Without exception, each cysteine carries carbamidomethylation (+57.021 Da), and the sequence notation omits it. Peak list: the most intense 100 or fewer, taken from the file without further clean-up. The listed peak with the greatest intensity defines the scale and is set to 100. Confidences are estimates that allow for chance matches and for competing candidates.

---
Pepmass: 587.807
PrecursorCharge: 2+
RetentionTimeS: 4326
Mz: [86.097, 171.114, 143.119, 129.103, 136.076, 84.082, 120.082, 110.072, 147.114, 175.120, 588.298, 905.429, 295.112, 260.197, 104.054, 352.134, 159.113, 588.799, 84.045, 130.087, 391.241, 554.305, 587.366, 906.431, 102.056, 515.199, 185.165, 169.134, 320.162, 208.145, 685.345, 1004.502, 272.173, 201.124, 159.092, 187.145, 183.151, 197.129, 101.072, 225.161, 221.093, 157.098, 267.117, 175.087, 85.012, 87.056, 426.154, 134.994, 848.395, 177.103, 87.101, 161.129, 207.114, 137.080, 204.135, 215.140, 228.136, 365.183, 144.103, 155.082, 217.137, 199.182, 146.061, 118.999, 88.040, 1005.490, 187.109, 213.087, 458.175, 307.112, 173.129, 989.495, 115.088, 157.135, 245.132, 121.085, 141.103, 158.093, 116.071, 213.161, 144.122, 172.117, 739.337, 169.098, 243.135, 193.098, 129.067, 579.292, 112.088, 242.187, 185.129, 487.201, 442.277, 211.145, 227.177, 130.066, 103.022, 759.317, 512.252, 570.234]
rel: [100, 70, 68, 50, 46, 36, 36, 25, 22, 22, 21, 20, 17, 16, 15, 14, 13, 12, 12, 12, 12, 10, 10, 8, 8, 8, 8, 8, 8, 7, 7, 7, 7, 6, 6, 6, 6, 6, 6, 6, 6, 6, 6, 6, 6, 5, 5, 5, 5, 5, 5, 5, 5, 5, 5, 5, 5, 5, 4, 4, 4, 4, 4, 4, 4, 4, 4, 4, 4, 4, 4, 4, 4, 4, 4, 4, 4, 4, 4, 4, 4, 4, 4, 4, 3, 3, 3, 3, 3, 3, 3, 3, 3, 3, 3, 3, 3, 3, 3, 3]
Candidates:
1) VAVGYMYMLK - almost certain
Mods: none
Elemental formula: C55H87N11O13S2
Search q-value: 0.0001
Protein's organism: Kuenenia stuttgartiensis
Precursor neutral mass: 1173.599 Da
Residues whose order the peaks leave open: V1-A2, G4-Y5
Peak labels:
- 86.097: L/I immonium
- 171.114: b2
- 143.119: a2
- 129.103: y1-H2O
- 136.076: Y immonium
- 84.082: K-NH3 immonium
- 147.114: y1
- 905.429: y7
- 295.112: internal YM
- 260.197: y2
- 104.054: M immonium
- 352.134: internal GYM
- 130.087: y1-NH3
- 391.241: y3
- 554.305: y4
- 906.431: y7 M+1
- 515.199: internal GYMY
- 320.162: internal VGY
- 685.345: y5
- 1004.502: y8
- 221.093: internal GY
- 157.098: internal VG
- 267.117: internal YM-CO
- 426.154: internal MYM
- 87.101: L/I immonium M+1
- 137.080: Y immonium M+1
- 228.136: internal AVG
- 217.137: internal ML-CO
- 458.175: internal YMY
- 245.132: internal ML
- 144.122: a2 M+1
- 172.117: b2 M+1
- 193.098: internal GY-CO
- 579.292: prec-NH3++
- 242.187: a3

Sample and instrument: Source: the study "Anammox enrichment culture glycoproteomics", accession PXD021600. The study covers Candidatus Kuenenia stuttgartensis and Candidatus Brocadia sapporoensis. Conditions of this sample: material: enrichment culture biomass. The digestion used trypsin. Fragmentation: HCD; instrument: Q Exactive.